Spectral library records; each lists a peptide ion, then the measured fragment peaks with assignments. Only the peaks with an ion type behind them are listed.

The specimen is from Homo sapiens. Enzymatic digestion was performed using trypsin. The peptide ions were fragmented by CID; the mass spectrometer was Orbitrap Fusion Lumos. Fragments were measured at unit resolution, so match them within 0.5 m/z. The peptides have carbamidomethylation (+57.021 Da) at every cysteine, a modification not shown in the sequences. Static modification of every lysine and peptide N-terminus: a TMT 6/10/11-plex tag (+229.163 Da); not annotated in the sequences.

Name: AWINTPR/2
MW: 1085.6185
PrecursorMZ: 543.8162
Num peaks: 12
255.12 25 y2-NH3
272.17 11 y2
273.17 13 a1
301.18 22 b1
487.26 34 y4 or b2
534.96 100 precursor-H2O++
600.29 42 y5 or b3
714.44 40 b4
786.40 43 y6
797.38 7 b5-H2O
815.45 54 b5
912.52 6 b6
P(correct): 99%

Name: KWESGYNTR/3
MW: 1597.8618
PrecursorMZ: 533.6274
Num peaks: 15
294.26 22 b1++
373.24 14 y3-NH3
387.17 13 b2++
451.73 62 b3++
495.39 17 b4++
523.69 27 b5++
527.73 49 precursor-H2O+++
605.36 40 b6++
610.32 10 y5
662.44 100 b7++
697.21 37 y6
704.04 22 b8-H2O++
713.00 83 b8++
826.36 11 y7
1012.47 15 y8
P(correct): 99%